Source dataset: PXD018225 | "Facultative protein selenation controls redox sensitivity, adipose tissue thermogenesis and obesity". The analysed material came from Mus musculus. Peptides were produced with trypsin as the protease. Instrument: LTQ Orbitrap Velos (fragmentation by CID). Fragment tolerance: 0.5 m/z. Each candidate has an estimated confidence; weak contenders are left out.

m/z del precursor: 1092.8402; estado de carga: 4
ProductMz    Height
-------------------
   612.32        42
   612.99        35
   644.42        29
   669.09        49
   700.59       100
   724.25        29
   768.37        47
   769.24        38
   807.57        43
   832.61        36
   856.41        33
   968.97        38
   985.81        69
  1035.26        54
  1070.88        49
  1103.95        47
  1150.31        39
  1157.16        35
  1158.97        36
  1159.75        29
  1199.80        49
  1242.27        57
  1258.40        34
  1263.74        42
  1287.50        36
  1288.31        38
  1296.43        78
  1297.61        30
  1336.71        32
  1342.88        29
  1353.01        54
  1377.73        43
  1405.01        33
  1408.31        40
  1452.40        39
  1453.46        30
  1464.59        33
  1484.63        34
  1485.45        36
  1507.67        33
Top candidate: [+229.1629]-LHDEEIQELQAQIQEQHVQIDVDVSK[+229.1629]PDLTAALR selected as M+1 0.20; or [+229.1629]-LHDEEIQELQAQIQEQHVQ[+0.9840]IDVDVSK[+229.1629]PDLTAALR 0.05
Peak labels, taking the likeliest candidate: {"y(11)++": 700.59, "y(21)++": 1296.43, "y(16)++": 985.81, "b(28)+++": 1242.27, "y(22)++": 1353.01, "y(17)++": 1035.26, "b(18)++": 1199.80, "b(9)++": 669.09, "b(11)++": 768.37, "y(18)++": 1103.95, "b(21)++": 1377.73, "b(8)++": 612.32, "b(19)++": 1263.74, "b(17)++": 1150.31, "y(24)++": 1452.40, "b(12)++": 832.61, "b(23)++": 1484.63, "y(8)": 856.41, "b(10)": 1464.59, "b(9)": 1336.71, "y(6)": 644.42, "b(4)": 724.25}